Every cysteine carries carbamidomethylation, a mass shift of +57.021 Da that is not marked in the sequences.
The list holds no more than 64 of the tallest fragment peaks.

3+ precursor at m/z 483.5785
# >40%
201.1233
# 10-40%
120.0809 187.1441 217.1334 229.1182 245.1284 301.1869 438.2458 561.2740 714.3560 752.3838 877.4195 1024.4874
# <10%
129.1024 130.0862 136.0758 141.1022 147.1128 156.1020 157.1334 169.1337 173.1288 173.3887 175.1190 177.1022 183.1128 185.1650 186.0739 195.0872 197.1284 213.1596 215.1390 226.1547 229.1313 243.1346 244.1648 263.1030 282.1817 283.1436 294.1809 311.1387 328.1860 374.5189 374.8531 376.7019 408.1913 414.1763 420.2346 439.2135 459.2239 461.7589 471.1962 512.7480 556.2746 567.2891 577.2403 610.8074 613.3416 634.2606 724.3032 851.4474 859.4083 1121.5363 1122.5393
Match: DIVPFYFEHGPK, near certain
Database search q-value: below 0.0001
Precursor neutral mass: 1447.714 Da
Order taken from the database: D1-I2
Ion assignments:
120.0809,imm(F)
129.1024,y1-H2O
130.0862,y1-NH3
136.0758,imm(Y)
147.1128,y1
169.1337,int VP-CO
185.1650,int IV-CO
195.0872,int HG
197.1284,int VP
201.1233,a2
213.1596,int IV
217.1334,int PF-CO
226.1547,y2-H2O
229.1182,b2
244.1648,y2
245.1284,int PF
283.1436,int FY-CO
301.1869,y3
311.1387,int FY
328.1860,b3
374.5189,y9+++
374.8531,y9+++ 13C
408.1913,int PFY
414.1763,int FEH
420.2346,y4-H2O
438.2458,y4
439.2135,y7++
471.1962,int FEHG
512.7480,y8++
561.2740,y9++
567.2891,y5
577.2403,int YFEH
610.8074,y10++
714.3560,y6
859.4083,y7-H2O
877.4195,y7
1024.4874,y8
1121.5363,y9
1122.5393,y9 13C

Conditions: Sample details: organism: human gut microbiota; material: fecal microbes (stool). The proteins were cleaved with trypsin. Acquired on Orbitrap Fusion with HCD.